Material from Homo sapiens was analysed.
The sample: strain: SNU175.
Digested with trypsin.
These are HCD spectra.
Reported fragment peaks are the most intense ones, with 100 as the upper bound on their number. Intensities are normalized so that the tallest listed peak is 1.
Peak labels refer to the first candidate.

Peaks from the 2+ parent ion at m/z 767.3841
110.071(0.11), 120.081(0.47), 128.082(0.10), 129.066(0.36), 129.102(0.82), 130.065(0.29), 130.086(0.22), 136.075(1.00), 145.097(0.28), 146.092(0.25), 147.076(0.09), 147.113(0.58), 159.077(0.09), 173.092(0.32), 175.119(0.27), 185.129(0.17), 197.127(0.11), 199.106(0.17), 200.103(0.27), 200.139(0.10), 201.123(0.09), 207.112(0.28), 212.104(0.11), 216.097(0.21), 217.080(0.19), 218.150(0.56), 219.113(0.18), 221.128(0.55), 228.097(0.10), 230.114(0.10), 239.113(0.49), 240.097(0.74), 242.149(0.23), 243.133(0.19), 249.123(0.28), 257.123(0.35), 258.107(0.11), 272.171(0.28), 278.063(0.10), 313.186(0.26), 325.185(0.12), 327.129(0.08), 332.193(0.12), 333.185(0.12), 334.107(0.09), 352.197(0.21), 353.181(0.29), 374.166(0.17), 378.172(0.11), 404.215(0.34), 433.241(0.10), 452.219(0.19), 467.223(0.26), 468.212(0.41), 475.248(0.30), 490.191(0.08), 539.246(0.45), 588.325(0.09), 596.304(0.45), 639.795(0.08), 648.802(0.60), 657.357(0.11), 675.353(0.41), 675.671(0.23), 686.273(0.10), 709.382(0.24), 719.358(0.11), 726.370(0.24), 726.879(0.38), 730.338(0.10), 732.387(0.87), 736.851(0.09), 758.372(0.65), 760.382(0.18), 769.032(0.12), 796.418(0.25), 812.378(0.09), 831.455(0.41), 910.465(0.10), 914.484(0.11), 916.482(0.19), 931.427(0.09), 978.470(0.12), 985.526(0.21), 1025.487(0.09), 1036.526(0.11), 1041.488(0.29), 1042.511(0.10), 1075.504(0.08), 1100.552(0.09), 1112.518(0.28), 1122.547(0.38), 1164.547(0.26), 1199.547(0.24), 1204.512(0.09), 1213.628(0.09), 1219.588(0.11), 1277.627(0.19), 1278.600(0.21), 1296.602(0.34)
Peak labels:
147.113  y1 +K
218.150  y2 +A
404.215  y4 +GE
475.248  y5 +A
588.325  y6 +L
732.387  y8 +GS
831.455  y9 +V
1164.547  y12 +DAM[Oxidation]
1277.627  y13 +I
257.123  b2 +QQ
129.102  y1-H2O
130.086  y1-NH3
200.139  y2-H2O
201.123  y2-NH3
657.357  y7-H2O
985.526  y11-CH4SO
1100.552  y12-CH4SO
239.113  b2-H2O
240.097  b2-NH3
352.197  b3-H2O
353.181  b3-NH3
467.223  b4-H2O
468.212  b4-NH3
539.246  b5-NH3
686.273  b6-NH3
1041.488  b10-H2O
758.372  precursor-H2O^2
242.149  internal LAG
258.107  internal AGE
334.107  internal DAM[Oxidation]
First choice: QQIDAM[Oxidation]VGSLAGEAK (confidence 99%)
Molecular formula: C63H108N18O24S
Calculated monoisotopic mass: 1532.7505 Da
Intensity explained: 41%
Measured neutral mass: 1532.754 Da
Residues whose order the peaks leave open: D4-M6, G8-S9, G12-E13